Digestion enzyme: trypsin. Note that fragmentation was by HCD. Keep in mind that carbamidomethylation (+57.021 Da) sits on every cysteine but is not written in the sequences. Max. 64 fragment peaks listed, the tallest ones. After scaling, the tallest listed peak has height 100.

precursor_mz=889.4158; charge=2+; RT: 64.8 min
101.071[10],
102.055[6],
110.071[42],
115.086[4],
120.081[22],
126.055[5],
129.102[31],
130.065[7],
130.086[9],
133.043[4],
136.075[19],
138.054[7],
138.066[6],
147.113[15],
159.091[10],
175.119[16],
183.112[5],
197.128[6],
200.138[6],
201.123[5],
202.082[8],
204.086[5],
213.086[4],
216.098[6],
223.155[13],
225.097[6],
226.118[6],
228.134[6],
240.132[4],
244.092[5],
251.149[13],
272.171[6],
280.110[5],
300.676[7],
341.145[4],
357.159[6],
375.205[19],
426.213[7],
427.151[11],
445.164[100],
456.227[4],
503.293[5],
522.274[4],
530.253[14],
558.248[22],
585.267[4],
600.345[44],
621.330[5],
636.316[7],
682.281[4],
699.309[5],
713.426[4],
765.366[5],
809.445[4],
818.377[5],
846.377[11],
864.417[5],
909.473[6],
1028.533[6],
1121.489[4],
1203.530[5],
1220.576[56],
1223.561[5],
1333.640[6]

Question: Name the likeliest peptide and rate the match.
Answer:
1. CFHIPCVVENFPMK: secure

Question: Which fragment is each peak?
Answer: 102.055 = imm(E); 110.071 = imm(H); 120.081 = imm(F); 129.102 = y1-18; 130.086 = y1-17; 133.043 = a1; 147.113 = y1; 216.098 = internal-EN-28; 223.155 = internal-HI-28; 244.092 = internal-EN; 251.149 = internal-HI; 280.110 = a2; 357.159 = internal-PCV; 375.205 = y3; 427.151 = b3-18; 445.164 = b3; 456.227 = internal-PCVV; 522.274 = y4; 530.253 = a4; 558.248 = b4; 585.267 = internal-PCVVE; 636.316 = y5; 699.309 = internal-PCVVEN; 1220.576 = y10